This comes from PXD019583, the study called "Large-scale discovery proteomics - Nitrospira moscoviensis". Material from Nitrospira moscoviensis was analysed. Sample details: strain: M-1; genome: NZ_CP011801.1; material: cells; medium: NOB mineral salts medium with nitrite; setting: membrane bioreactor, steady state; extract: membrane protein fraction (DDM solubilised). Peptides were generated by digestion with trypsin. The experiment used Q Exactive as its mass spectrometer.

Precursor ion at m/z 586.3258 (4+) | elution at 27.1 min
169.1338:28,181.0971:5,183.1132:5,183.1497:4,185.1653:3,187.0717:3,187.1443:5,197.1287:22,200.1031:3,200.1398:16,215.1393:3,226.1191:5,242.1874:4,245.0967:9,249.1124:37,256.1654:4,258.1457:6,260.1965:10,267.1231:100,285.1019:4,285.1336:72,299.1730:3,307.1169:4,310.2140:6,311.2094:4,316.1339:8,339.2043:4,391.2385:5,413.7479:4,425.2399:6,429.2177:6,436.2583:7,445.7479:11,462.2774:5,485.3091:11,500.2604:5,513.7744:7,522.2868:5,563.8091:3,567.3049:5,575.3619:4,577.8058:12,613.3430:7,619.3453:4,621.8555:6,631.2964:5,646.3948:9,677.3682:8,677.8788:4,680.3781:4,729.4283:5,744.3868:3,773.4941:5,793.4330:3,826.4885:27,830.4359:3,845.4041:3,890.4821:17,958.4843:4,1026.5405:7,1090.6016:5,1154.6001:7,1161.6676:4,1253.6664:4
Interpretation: AKPVIDM(ox)IRGQQVPM(ox)ALAMLK
Probability correct: 99%
Formula: C102H180N28O28S3 | Explained intensity: 22% | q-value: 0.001 | Protein's organism: Nitrospira moscoviensis | Neutral mass: 2341.274 Da
Identified fragments: 183.11 [b2-NH3] | 200.14 [b2] | 242.19 [y2-H2O] | 260.20 [y2] | 391.24 [y3] | 413.75 [y8-CH4SO++] | 445.75 [y8++] | 462.28 [y4] | 575.36 [y5] | 613.34 [b11++] | 646.39 [y6] | 677.37 [b12++] | 793.43 [y7] | 826.49 [y8-CH4SO] | 890.48 [y8]